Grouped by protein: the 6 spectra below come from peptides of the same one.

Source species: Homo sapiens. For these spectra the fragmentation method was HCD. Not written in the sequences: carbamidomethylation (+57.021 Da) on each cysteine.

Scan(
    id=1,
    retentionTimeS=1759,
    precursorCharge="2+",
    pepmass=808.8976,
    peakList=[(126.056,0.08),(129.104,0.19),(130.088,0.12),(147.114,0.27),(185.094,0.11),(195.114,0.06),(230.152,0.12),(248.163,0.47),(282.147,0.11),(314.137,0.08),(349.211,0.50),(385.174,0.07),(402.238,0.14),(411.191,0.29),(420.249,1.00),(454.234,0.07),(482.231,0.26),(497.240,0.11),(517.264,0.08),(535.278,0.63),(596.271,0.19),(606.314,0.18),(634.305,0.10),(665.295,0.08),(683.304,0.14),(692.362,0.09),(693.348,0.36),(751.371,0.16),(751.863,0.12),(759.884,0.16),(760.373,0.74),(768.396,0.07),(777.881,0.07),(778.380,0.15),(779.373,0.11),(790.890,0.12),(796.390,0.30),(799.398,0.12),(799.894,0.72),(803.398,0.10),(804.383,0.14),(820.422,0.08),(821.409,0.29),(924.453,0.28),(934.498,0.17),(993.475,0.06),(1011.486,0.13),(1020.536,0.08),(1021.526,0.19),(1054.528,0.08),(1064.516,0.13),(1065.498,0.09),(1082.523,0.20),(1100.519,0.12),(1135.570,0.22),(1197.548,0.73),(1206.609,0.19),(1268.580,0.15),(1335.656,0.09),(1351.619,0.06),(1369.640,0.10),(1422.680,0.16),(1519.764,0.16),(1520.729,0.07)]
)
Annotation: {"129.104": "y1-H2O", "130.088": "y1-NH3", "147.114": "y1", "185.094": "int PS", "195.114": "b2", "230.152": "y2-H2O", "248.163": "y2", "282.147": "b3", "314.137": "int PSE", "349.211": "y3", "385.174": "int PSEA", "402.238": "y4-H2O", "411.191": "b4", "420.249": "y4", "454.234": "a5", "482.231": "b5", "517.264": "y5-H2O", "535.278": "y5", "596.271": "b6", "606.314": "y6", "665.295": "b7-H2O", "683.304": "b7", "693.348": "y7", "751.371": "y15-H2O++", "751.863": "y15-NH3++", "760.373": "y15++", "768.396": "a8", "778.380": "b8-H2O", "779.373": "b8-NH3", "796.390": "b8", "799.894": "precursor-H2O++", "803.398": "y8-H2O", "804.383": "y8-NH3", "821.409": "y8", "924.453": "b9", "934.498": "y9", "993.475": "b10-H2O", "1011.486": "b10", "1021.526": "y10", "1054.528": "a11", "1064.516": "b11-H2O", "1065.498": "b11-NH3", "1082.523": "b11", "1135.570": "y11", "1197.548": "b12", "1206.609": "y12", "1268.580": "b13", "1335.656": "y13", "1351.619": "b14-H2O", "1369.640": "b14", "1422.680": "y14"}
Sequences that fit: {"PPSEANSIQSAN(+0.98)ATTK": "very high"}

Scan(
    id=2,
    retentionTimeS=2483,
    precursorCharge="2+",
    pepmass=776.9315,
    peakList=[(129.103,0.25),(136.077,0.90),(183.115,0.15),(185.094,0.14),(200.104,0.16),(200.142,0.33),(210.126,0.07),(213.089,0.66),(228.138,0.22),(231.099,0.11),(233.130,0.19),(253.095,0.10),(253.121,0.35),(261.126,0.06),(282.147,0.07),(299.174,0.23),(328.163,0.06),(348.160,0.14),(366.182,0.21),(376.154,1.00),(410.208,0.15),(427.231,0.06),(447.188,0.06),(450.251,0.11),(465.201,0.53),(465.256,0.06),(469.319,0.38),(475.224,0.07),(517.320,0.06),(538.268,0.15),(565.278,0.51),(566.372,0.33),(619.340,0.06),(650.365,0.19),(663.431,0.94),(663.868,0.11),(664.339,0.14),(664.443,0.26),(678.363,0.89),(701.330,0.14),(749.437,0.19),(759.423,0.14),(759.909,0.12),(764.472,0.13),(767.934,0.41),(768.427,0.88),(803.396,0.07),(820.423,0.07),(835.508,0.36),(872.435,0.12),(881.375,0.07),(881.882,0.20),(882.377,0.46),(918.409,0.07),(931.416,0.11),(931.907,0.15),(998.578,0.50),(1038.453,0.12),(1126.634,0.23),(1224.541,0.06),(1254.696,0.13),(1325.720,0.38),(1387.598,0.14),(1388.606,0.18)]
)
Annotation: {"129.103": "y1-H2O", "136.077": "immonium Y", "200.104": "int AQ", "200.142": "a2", "210.126": "b2-H2O", "228.138": "b2", "282.147": "b3-NH3", "299.174": "b3", "328.163": "int AQQ", "410.208": "b4-NH3", "427.231": "b4", "469.319": "y4", "517.320": "int PPPPK", "538.268": "b5-NH3", "566.372": "y5", "619.340": "y11-NH3++", "663.431": "y6", "701.330": "b6-NH3", "764.472": "y7", "767.934": "precursor-H2O++", "768.427": "precursor-NH3++", "835.508": "y8", "872.435": "b8-H2O", "998.578": "y9", "1126.634": "y10", "1254.696": "y11", "1325.720": "y12"}
Sequences that fit: {"QVAQQYATPPPPKK": "very high"}

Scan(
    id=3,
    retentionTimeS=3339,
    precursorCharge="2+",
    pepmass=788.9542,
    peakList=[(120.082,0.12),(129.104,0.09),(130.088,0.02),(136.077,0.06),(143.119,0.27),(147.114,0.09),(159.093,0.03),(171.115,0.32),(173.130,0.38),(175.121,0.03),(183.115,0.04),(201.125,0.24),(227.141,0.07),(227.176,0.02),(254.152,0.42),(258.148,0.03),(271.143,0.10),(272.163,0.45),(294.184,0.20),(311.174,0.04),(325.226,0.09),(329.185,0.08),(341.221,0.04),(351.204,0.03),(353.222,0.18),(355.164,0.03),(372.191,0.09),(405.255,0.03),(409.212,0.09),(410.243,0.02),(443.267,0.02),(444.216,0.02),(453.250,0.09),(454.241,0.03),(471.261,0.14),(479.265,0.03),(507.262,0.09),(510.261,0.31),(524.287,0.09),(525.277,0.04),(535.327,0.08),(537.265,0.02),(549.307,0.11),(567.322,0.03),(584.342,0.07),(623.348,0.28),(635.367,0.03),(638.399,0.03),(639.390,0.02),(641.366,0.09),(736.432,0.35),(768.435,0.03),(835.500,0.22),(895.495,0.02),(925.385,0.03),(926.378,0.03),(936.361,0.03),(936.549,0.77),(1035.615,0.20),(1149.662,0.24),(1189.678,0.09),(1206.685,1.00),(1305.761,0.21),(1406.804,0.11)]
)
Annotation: {"120.082": "immonium F", "129.104": "y1-H2O", "130.088": "y1-NH3", "143.119": "a2", "147.114": "y1", "171.115": "b2", "173.130": "int VT-CO", "183.115": "int VT-H2O", "201.125": "int VT", "227.176": "int II", "254.152": "b3-H2O", "258.148": "int TVG", "271.143": "int VGN", "272.163": "b3", "294.184": "y2", "353.222": "b4-H2O", "372.191": "int TVGN", "409.212": "y3", "410.243": "b5-H2O", "510.261": "y4", "524.287": "b6-H2O", "525.277": "b6-NH3", "623.348": "y5", "641.366": "b7", "736.432": "y6", "835.500": "y7", "936.549": "y8", "1035.615": "y9", "1149.662": "y10", "1206.685": "y11", "1305.761": "y12", "1406.804": "y13"}
Sequences that fit: {"AVTVGNVTVIITDFK": "very high"}

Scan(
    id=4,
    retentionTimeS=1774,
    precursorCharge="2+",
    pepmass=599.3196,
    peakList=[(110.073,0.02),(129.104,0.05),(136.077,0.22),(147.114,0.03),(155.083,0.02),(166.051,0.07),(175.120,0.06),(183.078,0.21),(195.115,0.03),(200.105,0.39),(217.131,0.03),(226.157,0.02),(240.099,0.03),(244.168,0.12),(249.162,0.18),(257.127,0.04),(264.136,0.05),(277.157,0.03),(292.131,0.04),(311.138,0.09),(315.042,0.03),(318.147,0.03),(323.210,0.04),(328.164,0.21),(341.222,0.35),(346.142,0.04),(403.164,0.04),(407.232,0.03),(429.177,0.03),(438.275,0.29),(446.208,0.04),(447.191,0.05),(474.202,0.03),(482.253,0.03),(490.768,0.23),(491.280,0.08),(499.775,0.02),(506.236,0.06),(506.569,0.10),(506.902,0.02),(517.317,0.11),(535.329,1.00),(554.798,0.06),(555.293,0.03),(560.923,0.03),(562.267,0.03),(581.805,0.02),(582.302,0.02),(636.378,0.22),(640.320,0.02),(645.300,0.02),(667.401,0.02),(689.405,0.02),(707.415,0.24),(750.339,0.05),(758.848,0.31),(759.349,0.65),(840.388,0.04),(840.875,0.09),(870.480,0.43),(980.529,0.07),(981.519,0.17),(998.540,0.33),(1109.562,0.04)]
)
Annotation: {"129.104": "y1-H2O", "136.077": "immonium Y", "147.114": "y1", "183.078": "b2-NH3", "195.115": "int PP", "200.105": "b2", "226.157": "y2-H2O", "244.168": "y2", "257.127": "int QQ", "264.136": "int QY-CO", "292.131": "int QY", "311.138": "b3-NH3", "323.210": "y3-H2O", "328.164": "b3", "341.222": "y3", "438.275": "y4", "474.202": "b4-NH3", "490.768": "y9-H2O++", "499.775": "y9++", "535.329": "y5", "554.798": "y10-H2O++", "555.293": "y10-NH3++", "562.267": "b5", "636.378": "y6", "645.300": "b6-H2O", "689.405": "y7-H2O", "707.415": "y7", "840.388": "b8-NH3", "870.480": "y8", "980.529": "y9-H2O", "981.519": "y9-NH3", "998.540": "y9"}
Sequences that fit: {"AQQYATPPPPK": "very high"}

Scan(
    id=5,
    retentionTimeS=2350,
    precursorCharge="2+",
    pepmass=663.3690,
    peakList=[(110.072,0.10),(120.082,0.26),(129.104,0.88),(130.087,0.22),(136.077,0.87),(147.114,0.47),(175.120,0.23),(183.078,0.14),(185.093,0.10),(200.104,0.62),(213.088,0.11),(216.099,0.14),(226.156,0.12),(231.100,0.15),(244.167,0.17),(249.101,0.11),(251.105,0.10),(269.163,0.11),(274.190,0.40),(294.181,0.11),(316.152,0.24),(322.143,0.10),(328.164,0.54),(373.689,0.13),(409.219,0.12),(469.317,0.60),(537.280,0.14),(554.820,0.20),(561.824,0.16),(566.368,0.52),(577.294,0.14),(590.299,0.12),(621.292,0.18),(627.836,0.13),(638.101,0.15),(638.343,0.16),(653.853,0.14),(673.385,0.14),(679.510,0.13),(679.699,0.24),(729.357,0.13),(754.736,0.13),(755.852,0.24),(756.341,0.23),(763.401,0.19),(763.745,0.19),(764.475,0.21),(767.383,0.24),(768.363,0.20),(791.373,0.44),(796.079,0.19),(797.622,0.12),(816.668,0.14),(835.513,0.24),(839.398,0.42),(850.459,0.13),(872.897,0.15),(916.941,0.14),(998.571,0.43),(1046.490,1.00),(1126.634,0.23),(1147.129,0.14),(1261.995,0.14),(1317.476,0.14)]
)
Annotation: {"129.104": "y1-H2O", "130.087": "y1-NH3", "136.077": "immonium Y", "147.114": "y1", "183.078": "b2-NH3", "200.104": "b2", "328.164": "b3", "469.317": "y4", "554.820": "y10-H2O++", "566.368": "y5", "764.475": "y7", "835.513": "y8", "998.571": "y9", "1126.634": "y10"}
Sequences that fit: {"AQQYATPPPPKK": "very high"}

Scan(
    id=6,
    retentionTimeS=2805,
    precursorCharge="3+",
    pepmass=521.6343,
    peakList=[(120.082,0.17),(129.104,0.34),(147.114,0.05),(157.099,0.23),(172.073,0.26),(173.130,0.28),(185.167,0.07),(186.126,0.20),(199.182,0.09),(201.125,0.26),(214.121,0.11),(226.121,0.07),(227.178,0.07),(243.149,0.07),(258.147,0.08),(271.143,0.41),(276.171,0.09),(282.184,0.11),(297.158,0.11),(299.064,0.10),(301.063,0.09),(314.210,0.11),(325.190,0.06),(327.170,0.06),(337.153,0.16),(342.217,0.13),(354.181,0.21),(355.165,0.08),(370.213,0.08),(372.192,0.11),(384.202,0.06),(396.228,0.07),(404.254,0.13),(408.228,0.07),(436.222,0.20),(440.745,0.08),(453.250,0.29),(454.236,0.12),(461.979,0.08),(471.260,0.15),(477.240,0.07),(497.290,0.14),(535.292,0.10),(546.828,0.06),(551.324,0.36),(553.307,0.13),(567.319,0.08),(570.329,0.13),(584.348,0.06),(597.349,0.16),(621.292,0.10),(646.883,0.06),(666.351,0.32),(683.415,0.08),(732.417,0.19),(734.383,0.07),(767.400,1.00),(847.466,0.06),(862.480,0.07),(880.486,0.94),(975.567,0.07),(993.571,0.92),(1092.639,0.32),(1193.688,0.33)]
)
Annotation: {"120.082": "immonium F", "129.104": "a2", "147.114": "y1", "157.099": "b2", "172.073": "int GN", "173.130": "int VT-CO", "186.126": "int NV-CO", "199.182": "int II-CO", "201.125": "int VT", "214.121": "int NV", "227.178": "int II", "243.149": "a3", "258.147": "y2-H2O", "271.143": "b3", "276.171": "int FK", "314.210": "int TVI", "342.217": "a4", "370.213": "b4", "372.192": "int GNVT", "384.202": "y6++", "404.254": "y3", "440.745": "y7++", "453.250": "b5-H2O", "454.236": "b5-NH3", "471.260": "b5", "477.240": "int ITDF", "497.290": "y8++", "546.828": "y9++", "551.324": "y4", "553.307": "b6-NH3", "570.329": "b6", "597.349": "y10++", "646.883": "y11++", "666.351": "y5", "683.415": "b7", "732.417": "y13++", "767.400": "y6", "862.480": "y7-H2O", "880.486": "y7", "975.567": "y8-H2O", "993.571": "y8", "1092.639": "y9", "1193.688": "y10"}
Sequences that fit: {"VGNVTVIITDFKEK": "very high"}

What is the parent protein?
RING1 and YY1-binding protein (RYBP, Q8N488).

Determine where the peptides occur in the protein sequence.
QVAQQYATPPPPKK (65-78), AQQYATPPPPK (67-77), AQQYATPPPPKK (67-78), PPSEANSIQSANATTK (121-136), AVTVGNVTVIITDFK (160-174), VGNVTVIITDFKEK (163-176).

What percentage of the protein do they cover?
covered=47; length=228 residues; coverage=21%